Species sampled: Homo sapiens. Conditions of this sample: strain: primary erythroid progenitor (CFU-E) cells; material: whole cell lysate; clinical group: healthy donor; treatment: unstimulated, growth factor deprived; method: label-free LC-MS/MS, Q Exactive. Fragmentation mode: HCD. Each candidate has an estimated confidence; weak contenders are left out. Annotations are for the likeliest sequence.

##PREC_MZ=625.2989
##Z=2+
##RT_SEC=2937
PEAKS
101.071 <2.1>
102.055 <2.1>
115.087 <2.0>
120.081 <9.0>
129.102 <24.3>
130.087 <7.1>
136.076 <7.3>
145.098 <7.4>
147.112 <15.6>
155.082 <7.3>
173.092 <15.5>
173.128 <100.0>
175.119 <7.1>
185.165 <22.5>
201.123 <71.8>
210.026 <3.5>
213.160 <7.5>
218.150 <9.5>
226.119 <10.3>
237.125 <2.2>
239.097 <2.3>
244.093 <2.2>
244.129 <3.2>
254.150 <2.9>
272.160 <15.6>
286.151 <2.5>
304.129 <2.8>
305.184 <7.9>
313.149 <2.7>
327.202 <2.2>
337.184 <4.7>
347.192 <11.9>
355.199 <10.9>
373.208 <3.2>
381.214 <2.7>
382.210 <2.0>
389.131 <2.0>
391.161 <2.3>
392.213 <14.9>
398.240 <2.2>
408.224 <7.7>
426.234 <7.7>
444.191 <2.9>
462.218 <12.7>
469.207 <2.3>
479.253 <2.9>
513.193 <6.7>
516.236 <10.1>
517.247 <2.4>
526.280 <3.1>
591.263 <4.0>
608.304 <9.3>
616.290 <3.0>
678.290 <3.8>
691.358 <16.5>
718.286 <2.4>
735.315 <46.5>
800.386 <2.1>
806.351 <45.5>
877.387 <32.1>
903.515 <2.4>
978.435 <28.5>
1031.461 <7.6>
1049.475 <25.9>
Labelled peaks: y1 +K 147.112, y3 +AE 347.192, y4 +D 462.218, y5 +E 591.263, y6 +S 678.290, y7 +G 735.315, y8 +A 806.351, y9 +A 877.387, y10 +T 978.435, y11 +A 1049.475, b2 +SL 201.123, b3 +A 272.160, b4 +T 373.208, y1-H2O 129.102, y1-NH3 130.087, y7-NH3 718.286, y11-H2O 1031.461, y11-H2O^2 516.236, b3-H2O 254.150, b4-H2O 355.199, b5-H2O 426.234, a2 173.128, p-H2O^2 616.290, int. AT-CO 145.098, int. AT-H2O 155.082, int. AT 173.092, int. ATA-H2O 226.119, int. ATA 244.129, int. GSED 389.131, imm E 102.055
Suggested sequence: SLATAAGSEDAEK (confidence 0.99)
Theoretical neutral mass: 1248.5834 Da
Precursor error: -0.1 ppm
Cleavages seen: 10 of 12
From protein: Y-box-binding protein 3 (YBX3, P16989)
Protein positions: 72-84
Species: Homo sapiens
Neutral mass: 1248.583 Da